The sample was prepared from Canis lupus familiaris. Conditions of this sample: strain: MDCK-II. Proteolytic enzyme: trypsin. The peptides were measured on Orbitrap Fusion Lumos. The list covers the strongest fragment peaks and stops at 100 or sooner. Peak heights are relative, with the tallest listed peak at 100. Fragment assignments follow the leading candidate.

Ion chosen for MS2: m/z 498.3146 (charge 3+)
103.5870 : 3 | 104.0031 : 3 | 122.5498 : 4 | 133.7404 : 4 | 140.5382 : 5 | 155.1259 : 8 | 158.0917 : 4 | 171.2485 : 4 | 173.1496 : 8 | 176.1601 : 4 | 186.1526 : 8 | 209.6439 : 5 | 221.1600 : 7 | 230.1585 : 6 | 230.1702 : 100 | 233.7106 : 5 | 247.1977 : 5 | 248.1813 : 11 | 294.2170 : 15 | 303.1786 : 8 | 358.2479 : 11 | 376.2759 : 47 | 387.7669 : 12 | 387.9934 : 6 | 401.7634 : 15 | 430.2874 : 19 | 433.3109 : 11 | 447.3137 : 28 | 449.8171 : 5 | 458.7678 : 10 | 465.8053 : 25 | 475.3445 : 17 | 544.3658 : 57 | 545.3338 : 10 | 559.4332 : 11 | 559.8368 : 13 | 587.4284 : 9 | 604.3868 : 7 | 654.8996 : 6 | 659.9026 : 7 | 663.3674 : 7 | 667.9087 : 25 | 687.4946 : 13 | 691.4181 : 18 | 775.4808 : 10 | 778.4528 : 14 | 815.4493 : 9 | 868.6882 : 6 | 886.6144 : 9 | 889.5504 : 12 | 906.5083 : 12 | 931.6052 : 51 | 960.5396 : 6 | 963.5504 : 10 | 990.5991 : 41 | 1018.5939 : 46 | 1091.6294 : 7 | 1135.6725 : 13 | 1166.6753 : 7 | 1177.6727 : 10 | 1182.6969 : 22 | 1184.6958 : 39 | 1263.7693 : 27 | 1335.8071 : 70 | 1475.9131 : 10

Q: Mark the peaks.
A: y1 +K[+229.1629] (376.2759) | y2 +V (475.3445) | y3 +E (604.3868) | y4 +S (691.4181) | y5 +S (778.4528) | y6 +Q (906.5083) | b1 +[+229.1629]-K[+229.1629] (587.4284) | b1^2 (294.2170) | b2^2 +Q (358.2479) | b3^2 +S (401.7634) | b4 +S (889.5504) | b5 +E (1018.5939) | a1 (559.4332) | a2 (687.4946) | a5 (990.5991) | cleaved tag (230.1702)

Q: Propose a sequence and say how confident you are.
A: [+229.1629]-K[+229.1629]QSSEVK[+229.1629]
Reliability: high

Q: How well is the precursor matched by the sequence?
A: That is an error of -0.6 ppm, since the calculated m/z is 498.3149.

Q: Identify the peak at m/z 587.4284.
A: m/z 587.4284: b1, the first residue (K), charge 1+.

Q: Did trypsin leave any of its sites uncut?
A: 1, after K1.

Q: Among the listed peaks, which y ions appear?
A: y1, y2, y3, y4, y5 and y6.